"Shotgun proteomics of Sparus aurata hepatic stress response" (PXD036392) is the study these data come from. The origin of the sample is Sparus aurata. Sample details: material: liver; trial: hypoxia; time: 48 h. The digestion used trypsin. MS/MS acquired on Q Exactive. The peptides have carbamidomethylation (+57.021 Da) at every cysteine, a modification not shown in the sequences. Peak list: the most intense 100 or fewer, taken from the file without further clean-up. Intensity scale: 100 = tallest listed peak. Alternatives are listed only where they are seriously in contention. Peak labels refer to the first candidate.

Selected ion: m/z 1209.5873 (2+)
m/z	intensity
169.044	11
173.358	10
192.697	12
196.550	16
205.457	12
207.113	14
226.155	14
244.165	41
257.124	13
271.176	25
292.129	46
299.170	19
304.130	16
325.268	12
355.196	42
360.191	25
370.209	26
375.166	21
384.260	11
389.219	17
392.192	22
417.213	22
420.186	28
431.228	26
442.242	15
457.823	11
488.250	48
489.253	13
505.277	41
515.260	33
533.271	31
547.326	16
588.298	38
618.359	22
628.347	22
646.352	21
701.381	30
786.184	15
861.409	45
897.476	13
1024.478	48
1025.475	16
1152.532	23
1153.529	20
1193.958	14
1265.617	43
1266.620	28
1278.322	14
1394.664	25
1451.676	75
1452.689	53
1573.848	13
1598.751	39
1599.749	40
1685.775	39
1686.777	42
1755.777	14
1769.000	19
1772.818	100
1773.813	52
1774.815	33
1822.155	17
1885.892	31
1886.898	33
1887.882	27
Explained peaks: y2 = 244.165 | y5 = 588.298 | y6 = 701.381 | y7 = 861.409 | y8 = 1024.478 | y9 = 1152.532 | y10 = 1265.617 | y11 = 1394.664 | y12 = 1451.676 | y13 = 1598.751 | y14 = 1685.775 | y15 = 1772.818 | y16 = 1885.892 | b3 = 292.129 | b5 = 420.186 | b6 = 533.271 | b7 = 646.352 | y2-H2O = 226.155 | y3-NH3 = 355.196 | y15-NH3 = 1755.777 | b6-H2O = 515.260 | b7-H2O = 628.347 | a2 = 207.113 | a5 = 392.192 | a6 = 505.277 | a7 = 618.359 | int GAGL = 299.170 | int CLT = 375.166 | y8 isotope = 1025.475 | y9 isotope = 1153.529 | y10 isotope = 1266.620 | y12 isotope = 1452.689 | y13 isotope = 1599.749 | y14 isotope = 1686.777 | y15 isotope = 1773.813 | y15 2nd isotope = 1774.815 | y16 isotope = 1886.898
Possible identities:
* AYGAGLLSSFGELQYCLTDQPK - very high
Formula: C108H164N26O35S
Monoisotopic mass: 2417.1573 Da
Precursor mass error: +1.1 ppm
Share of listed intensity explained: 73%
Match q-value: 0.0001
Protein: Phenylalanine-4-hydroxylase (PAH, A0A671WTF0)
Measured neutral mass: 2417.160 Da
Stretches of unproven order: A1-G3, A4-G5, T18-Q20, P21-K22